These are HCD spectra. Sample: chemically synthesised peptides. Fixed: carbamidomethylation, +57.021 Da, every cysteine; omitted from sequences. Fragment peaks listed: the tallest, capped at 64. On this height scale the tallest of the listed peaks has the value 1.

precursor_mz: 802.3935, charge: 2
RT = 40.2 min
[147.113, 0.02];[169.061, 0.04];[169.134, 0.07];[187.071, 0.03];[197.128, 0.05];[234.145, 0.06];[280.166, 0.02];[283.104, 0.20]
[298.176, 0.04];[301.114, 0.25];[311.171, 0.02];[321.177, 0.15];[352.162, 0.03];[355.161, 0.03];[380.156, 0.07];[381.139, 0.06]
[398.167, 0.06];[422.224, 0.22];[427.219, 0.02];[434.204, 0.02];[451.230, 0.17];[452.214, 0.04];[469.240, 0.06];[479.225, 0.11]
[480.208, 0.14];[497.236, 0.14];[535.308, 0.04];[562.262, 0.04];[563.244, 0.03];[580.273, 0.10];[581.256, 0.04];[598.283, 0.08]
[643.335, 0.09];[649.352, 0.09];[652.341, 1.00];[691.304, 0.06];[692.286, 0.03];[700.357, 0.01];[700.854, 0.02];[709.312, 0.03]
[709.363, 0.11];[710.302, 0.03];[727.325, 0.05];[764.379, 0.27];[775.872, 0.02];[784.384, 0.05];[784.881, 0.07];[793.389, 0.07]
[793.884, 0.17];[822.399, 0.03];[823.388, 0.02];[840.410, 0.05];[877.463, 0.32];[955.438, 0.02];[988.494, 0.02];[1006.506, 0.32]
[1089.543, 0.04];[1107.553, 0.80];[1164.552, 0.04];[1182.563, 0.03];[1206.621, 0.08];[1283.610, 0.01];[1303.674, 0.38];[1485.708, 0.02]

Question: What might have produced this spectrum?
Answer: EGNPVTELDNITSSK (99%)

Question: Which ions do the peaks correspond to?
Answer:
147.113  y1
234.145  y2
321.177  y3
422.224  y4
535.308  y5
649.352  y6
764.379  y7
877.463  y8
1006.506  y9
1107.553  y10
1206.621  y11
1303.674  y12
652.341  y12 2+
709.363  y13 2+
187.071  b2
301.114  b3
398.167  b4
497.236  b5
598.283  b6
727.325  b7
840.410  b8
955.438  b9
1182.563  b11
1283.610  b12
988.494  y9-H2O
1089.543  y10-H2O
643.335  y12-H2O 2+
700.357  y13-H2O 2+
700.854  y13-NH3 2+
169.061  b2-H2O
283.104  b3-H2O
380.156  b4-H2O
381.139  b4-NH3
479.225  b5-H2O
480.208  b5-NH3
580.273  b6-H2O
581.256  b6-NH3
709.312  b7-H2O
710.302  b7-NH3
822.399  b8-H2O
823.388  b8-NH3
1164.552  b11-H2O
469.240  a5
793.389  prec-H2O 2+
793.884  prec-NH3 2+
169.134  int PV-CO
197.128  int PV
280.166  int PVT-H2O
298.176  int PVT
311.171  int NPV
427.219  int PVTE

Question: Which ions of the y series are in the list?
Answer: y1, y2, y3, y4, y5, y6, y7, y8, y9, y10, y11, y12 and y13.

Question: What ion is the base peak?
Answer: That's y12 2+ at m/z 652.341, in other words the last 12 residues (PVTELDNITSSK), charge 2+.